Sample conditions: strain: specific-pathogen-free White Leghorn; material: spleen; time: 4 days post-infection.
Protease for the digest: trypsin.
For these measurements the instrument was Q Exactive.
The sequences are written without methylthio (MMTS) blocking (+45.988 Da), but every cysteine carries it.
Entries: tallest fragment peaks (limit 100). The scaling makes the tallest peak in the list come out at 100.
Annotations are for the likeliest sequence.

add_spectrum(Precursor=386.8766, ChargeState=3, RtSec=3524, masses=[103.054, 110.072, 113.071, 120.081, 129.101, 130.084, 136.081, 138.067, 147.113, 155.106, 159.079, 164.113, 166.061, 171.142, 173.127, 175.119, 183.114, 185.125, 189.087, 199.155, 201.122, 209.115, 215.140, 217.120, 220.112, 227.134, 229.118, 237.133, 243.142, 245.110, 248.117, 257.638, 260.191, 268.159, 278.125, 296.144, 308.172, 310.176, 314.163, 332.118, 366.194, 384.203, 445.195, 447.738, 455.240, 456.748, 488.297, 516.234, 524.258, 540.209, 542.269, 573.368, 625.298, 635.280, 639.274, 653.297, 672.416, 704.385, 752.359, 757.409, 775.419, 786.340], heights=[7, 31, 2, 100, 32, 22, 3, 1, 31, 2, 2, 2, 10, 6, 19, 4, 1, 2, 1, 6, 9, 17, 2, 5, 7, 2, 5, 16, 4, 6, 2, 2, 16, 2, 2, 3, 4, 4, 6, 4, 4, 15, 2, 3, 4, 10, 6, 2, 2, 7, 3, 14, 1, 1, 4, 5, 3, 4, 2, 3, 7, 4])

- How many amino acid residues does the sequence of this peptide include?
  It contains 10 residues.

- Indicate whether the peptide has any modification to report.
  No.

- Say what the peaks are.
  110.072 Imm-H; 120.081 Imm-F; 129.101 y1-18; 130.084 y1-17; 147.113 y1; 201.122 DL-28 internal; 229.118 DL internal; 237.133 VH internal; 308.172 VHA internal; 366.194 b3-18; 384.203 b3; 445.195 SEDL internal; 447.738 y8-18(2+); 455.240 b4; 456.748 y8(2+); 524.258 b5-18; 542.269 b5; 653.297 b6-18; 704.385 y6; 757.409 y7-18; 775.419 y7; 786.340 b7

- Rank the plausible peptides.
  1. FVHASEDLLK: secure

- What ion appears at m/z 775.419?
  Identity of m/z 775.419: y7 - the last 7 residues (ASEDLLK), charge 1+.

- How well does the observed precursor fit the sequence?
  Since the calculated m/z is 386.8766, the error works out to -0.1 ppm.

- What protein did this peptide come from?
  Nucleoside diphosphate kinase (O57535), residues 41 to 50 (not unique: other genes encoding it, 1).

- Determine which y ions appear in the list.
  y1, y6, y7 and y8.